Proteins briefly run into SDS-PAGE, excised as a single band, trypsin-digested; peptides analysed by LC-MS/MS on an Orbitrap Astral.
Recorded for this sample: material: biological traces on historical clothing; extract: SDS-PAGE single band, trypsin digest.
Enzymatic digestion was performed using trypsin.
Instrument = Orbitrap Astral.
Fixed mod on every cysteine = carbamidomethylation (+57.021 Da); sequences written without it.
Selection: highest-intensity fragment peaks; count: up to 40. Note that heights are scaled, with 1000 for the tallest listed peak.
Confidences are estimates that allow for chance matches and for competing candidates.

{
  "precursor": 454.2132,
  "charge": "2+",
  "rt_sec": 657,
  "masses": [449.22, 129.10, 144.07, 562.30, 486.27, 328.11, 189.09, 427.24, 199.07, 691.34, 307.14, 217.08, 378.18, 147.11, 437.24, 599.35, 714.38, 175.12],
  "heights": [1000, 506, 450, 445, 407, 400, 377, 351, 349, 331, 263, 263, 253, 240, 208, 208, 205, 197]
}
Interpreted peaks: 129.10 y1-18, 147.11 y1, 189.09 a2, 199.07 b2-18, 217.08 b2, 307.14 y2, 328.11 b3-18, 378.18 y3, 449.22 y4, 562.30 y5, 691.34 y6
Top hit: DTELAACK
Probability: 0.99
Elemental formula: C36H62N10O15S
Precursor mass error: +0.2 ppm
Intensity explained: 69%
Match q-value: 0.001